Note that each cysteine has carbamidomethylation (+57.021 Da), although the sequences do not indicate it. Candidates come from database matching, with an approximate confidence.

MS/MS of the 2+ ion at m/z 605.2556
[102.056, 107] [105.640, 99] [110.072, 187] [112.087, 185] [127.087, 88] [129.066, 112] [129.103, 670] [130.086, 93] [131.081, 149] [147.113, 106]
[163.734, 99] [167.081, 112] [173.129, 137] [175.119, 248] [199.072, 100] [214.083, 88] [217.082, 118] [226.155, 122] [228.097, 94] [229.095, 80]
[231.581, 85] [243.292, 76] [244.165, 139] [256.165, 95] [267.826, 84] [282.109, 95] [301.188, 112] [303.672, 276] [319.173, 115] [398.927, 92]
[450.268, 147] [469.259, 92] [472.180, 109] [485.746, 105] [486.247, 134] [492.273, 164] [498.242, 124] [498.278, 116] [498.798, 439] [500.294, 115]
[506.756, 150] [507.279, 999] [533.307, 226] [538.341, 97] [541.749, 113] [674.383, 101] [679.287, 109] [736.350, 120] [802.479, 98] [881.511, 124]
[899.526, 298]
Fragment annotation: no assignments
Putative peptide: none found
Precursor neutral mass: 1208.497 Da

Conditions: Species of origin: Homo sapiens. Conditions of this sample: material: cultured cells (cell line). The peptides were measured on Q Exactive HF.